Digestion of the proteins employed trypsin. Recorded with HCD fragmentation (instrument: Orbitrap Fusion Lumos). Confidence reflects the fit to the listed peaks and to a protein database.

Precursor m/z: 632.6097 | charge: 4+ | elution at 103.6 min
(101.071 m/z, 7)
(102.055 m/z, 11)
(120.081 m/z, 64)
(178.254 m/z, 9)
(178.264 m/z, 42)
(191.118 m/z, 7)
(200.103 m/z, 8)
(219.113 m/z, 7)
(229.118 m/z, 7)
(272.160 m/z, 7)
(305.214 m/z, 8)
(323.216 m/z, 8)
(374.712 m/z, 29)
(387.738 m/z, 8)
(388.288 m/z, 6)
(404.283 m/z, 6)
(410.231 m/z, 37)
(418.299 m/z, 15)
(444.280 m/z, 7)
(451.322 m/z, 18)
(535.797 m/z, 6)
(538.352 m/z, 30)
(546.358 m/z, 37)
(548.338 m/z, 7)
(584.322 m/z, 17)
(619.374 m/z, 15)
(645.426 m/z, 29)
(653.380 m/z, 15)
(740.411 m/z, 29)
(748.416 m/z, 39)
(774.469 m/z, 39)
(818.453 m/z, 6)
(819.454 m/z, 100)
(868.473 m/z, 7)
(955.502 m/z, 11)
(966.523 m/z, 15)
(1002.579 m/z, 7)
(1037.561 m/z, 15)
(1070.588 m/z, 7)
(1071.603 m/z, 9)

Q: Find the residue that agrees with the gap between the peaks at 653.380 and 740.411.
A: The gap equals 87.031 and corresponds to serine (S), which has a residue mass of 87.032.

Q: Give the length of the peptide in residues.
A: 18 residues long.

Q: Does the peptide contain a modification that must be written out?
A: Yes, this peptide carries a TMTpro tag on the N-terminus and a TMTpro tag on K18.

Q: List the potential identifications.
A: (tmtpro)-LQVELDSVTGLLSQSDSK(tmtpro) - near certain

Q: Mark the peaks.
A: 451.322 y1, 538.352 y2, 653.380 y3, 740.411 y4, 868.473 y5, 955.502 y6, 418.299 b1, 546.358 b2, 645.426 b3, 774.469 b4, 1002.579 b6, 1071.603 b7-H2O, 272.160 internal TGL, 101.071 imm Q, 102.055 imm E, 305.214 tag ion

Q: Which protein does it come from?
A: Myosin-9 (Myh9, Q8VDD5), residues 1278 to 1295.

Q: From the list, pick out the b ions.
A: b1, b2, b3, b4 and b6.

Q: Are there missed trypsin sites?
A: No site was missed.